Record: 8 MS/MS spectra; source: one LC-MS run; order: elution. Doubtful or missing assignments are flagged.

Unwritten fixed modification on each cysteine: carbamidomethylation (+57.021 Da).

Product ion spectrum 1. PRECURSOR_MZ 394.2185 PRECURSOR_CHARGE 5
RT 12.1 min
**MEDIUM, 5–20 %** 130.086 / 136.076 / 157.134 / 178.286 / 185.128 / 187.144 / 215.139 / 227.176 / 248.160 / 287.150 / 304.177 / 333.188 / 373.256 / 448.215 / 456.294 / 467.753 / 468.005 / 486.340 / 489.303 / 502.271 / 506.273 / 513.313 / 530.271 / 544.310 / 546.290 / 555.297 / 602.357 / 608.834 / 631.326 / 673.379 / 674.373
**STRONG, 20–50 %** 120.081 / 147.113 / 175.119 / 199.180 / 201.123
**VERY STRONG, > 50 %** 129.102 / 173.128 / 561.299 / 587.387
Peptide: VFRPETKEEFSKLQTK, fairly confident
Modifications: none | Formula: C89H143N23O27 | Matched intensity: 23% | Organism: Mus musculus
Peak identities:
120.081,imm F
129.102,y1-H2O
130.086,y1-NH3
147.113,y1
248.160,y2
489.303,y4
546.290,y9-H2O 2+
555.297,y9 2+

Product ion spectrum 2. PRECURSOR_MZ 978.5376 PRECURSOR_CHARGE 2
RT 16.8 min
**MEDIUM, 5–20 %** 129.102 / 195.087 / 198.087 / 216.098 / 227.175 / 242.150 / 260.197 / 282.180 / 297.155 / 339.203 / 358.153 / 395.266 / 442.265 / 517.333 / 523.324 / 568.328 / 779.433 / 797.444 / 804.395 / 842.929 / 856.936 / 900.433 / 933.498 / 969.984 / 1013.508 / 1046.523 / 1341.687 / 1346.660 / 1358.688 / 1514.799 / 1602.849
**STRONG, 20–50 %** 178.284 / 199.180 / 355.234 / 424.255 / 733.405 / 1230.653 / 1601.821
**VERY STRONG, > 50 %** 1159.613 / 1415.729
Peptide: LLQSVGQAPESISEKELK, confident
Modifications: none | Formula: C85H146N22O30 | Matched intensity: 68% | Organism: Mus musculus
Peak identities:
129.102,y1-H2O
198.087,internal-QS-H2O
199.180,a2
216.098,internal-QS
227.175,b2
242.150,internal-LQ
260.197,y2
297.155,internal-QAP
355.234,b3
424.255,b4-H2O
442.265,b4
517.333,y4
523.324,b5-H2O
733.405,y6
779.433,b8-H2O
797.444,b8
856.936,y16-NH3 2+
1159.613,y10
1230.653,y11
1341.687,y12-NH3
1415.729,y13
1514.799,y14
1601.821,y15

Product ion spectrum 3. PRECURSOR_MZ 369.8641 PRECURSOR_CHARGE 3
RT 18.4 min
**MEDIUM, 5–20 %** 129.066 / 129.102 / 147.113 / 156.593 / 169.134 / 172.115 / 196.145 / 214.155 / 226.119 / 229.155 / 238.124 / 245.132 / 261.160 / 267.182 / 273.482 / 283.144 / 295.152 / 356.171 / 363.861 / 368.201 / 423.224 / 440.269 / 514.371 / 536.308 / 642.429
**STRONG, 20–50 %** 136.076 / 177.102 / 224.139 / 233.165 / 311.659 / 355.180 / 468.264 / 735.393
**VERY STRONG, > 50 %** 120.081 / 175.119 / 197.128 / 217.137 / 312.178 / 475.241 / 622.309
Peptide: QLMLFYHR, confident
Modifications: none | Formula: C52H78N14O11S | Matched intensity: 74% | Organism: Mus musculus
Peak identities:
120.081,imm F
136.076,imm Y
156.593,y2 2+
175.119,y1
214.155,a2
217.137,internal-LM-CO
224.139,b2-H2O
233.165,internal-LF-CO
238.124,y3 2+
245.132,internal-LM
261.160,internal-LF
295.152,y2-NH3
311.659,y4 2+
312.178,y2
355.180,b3-H2O
363.861,prec-H2O 3+
368.201,y5 2+
468.264,b4-H2O
475.241,y3
622.309,y4
735.393,y5

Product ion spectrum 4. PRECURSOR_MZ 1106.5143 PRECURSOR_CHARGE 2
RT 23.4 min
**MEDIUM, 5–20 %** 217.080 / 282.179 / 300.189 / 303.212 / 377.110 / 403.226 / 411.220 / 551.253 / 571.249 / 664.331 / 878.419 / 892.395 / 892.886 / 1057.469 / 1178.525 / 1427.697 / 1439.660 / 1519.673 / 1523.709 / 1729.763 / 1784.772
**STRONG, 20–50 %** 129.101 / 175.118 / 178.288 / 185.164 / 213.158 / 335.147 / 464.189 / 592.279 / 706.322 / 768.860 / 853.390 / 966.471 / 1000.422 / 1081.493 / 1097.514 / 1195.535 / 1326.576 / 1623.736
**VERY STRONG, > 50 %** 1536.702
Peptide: VLSECSPLMNDIFNKECR, confident
Modifications: only the fixed ones | Formula: C92H150N26O31S3 | Matched intensity: 79% | Organism: Mus musculus
Peak identities:
175.118,y1
185.164,a2
213.158,b2
217.080,internal-SE
282.179,b3-H2O
300.189,b3
335.147,y2
377.110,internal-SEC
411.220,b4-H2O
464.189,y3
571.249,b5-H2O
592.279,y4
706.322,y5
768.860,y12 2+
853.390,y6
892.395,y14 2+
966.471,y7
1000.422,y16 2+
1081.493,y8
1097.514,prec-H2O 2+
1178.525,y9-NH3
1195.535,y9
1326.576,y10
1439.660,y11
1519.673,y12-NH3
1536.702,y12
1623.736,y13

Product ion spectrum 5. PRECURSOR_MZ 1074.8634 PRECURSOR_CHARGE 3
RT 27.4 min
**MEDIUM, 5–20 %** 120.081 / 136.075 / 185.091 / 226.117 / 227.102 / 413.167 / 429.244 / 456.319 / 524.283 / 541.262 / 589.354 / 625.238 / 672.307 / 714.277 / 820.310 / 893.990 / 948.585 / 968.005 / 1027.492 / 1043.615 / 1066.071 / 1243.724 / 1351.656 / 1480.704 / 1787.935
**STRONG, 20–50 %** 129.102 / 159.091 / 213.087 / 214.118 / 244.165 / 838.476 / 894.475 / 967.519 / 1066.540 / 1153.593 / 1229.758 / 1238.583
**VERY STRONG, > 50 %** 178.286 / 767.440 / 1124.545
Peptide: AKDYENAIKFYSQAIELNPGNAIYYGNR, tentative
Peak identities:
120.081,imm F
136.075,imm Y
672.307,y5
1027.492,y9
1124.545,y10
1238.583,y11
1351.656,y12
1480.704,y13

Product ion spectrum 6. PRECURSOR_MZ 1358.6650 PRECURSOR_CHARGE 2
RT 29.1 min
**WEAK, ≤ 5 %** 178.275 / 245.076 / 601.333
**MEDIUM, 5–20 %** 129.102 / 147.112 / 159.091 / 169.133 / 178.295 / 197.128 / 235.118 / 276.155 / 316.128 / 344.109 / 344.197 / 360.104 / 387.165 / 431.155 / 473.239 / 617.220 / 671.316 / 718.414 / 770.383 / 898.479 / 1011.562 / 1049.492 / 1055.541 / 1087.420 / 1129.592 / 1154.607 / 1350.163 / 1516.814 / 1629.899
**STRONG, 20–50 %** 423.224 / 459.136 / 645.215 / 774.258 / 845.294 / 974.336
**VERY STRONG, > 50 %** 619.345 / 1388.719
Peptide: (+42.01)-GDEDWEAEILKPHVSSYVPVFEK, confident
Modifications: acetylation on the N-terminus | Formula: C125H182N28O40 | Matched intensity: 91% | Organism: Mus musculus
Peak identities:
129.102,y1-H2O
147.112,y1
159.091,imm W
169.133,internal-VP-CO
197.128,internal-VP
235.118,internal-PH
245.076,internal-DE
276.155,y2
316.128,internal-WE
344.109,b3
344.197,internal-PVF
360.104,internal-DED
387.165,internal-WEA
423.224,y3
431.155,internal-EDW
459.136,b4
473.239,internal-PVFE
601.333,y5-H2O
617.220,a5
619.345,y5
645.215,b5
671.316,internal-PHVSSY
718.414,y6
774.258,b6
845.294,b7
974.336,b8
1049.492,b18 2+
1055.541,y9
1087.420,b9
1129.592,y19 2+
1154.607,y10
1388.719,y12
1516.814,y13
1629.899,y14

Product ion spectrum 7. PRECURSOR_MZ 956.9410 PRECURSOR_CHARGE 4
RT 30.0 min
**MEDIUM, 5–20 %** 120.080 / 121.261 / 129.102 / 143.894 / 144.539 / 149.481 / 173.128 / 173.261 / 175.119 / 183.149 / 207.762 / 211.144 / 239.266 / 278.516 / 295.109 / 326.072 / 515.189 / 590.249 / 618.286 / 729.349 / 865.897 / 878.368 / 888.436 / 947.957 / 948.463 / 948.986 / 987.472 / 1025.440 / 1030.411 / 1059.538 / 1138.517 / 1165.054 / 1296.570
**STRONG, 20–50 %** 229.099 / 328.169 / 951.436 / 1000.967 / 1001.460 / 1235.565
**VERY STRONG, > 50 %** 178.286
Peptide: AFITHSGSHGIYEGICNGVPMVMMPLFGDQMDNAK, tentative
Peak identities:
120.080,imm F
129.102,y1-H2O
328.169,internal-VPM
590.249,internal-PMVMM
618.286,y11 2+
729.349,b14 2+
865.897,b16 2+
878.368,y8
951.436,b18 2+
1000.967,b19 2+
1001.460,b19 2+ isotope
1025.440,y9
1138.517,y10
1235.565,y11

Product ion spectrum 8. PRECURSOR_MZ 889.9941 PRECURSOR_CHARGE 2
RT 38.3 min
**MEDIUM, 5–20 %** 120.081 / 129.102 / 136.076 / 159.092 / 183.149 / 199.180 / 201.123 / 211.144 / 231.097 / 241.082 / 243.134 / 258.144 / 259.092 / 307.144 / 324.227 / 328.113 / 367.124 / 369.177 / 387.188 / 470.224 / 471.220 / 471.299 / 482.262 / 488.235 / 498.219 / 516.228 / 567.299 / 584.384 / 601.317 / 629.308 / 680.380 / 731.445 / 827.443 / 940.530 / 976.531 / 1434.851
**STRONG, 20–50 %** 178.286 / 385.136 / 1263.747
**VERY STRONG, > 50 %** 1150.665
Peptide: EESGLLPLIFLFLCK, confident
Modifications: only the fixed ones | Formula: C85H135N17O22S | Matched intensity: 69% | Organism: Mus musculus
Peak identities:
120.081,imm F
129.102,y1-H2O
183.149,internal-LP-CO
211.144,internal-LP
231.097,a2
241.082,b2-H2O
258.144,internal-SGL
259.092,b2
307.144,y2
324.227,internal-LLP
328.113,b3-H2O
385.136,b4-H2O
387.188,internal-ESGL
488.235,a5
498.219,b5-H2O
516.228,b5
567.299,y4
601.317,a6
629.308,b6
680.380,y5
731.445,internal-PLIFLF
827.443,y6
940.530,y7
1150.665,y9
1263.747,y10

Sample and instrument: Species of origin: Mus musculus. The sample: material: chromatoid body from testis; genotype: Smg6 germ-cell conditional knockout (Ngn3-Cre); extract: DDX4 immunoprecipitation (chromatoid body isolation). The protease here was trypsin. Fragment spectra were generated by HCD and measured on LTQ Orbitrap Elite.